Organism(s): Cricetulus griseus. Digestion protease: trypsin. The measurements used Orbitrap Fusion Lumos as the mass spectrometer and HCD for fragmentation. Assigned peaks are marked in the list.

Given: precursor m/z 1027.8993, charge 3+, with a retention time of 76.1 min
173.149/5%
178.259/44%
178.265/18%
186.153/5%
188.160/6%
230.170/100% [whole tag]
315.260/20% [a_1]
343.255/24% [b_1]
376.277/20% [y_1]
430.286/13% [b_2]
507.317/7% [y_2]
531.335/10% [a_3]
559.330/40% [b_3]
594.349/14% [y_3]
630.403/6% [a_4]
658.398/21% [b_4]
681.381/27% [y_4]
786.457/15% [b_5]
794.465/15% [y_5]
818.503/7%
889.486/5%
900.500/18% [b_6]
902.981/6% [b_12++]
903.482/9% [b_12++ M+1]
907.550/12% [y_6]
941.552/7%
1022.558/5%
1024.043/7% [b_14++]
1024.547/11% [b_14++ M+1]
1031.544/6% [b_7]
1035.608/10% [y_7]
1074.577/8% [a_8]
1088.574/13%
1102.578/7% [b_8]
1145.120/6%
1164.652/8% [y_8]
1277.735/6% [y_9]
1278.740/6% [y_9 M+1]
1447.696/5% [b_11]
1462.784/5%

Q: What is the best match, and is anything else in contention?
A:
1. [TMT6plex]-LSEVQNMASEEK[TMT6plex]LEQLLSSMK[TMT6plex] - very high

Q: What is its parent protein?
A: Isocitrate dehydrogenase [NAD] subunit, mitochondrial (Idh3b, G3H450), residues 85 to 105.

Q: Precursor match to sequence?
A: The m/z should be 1027.8975 in theory, so the error is +1.8 ppm.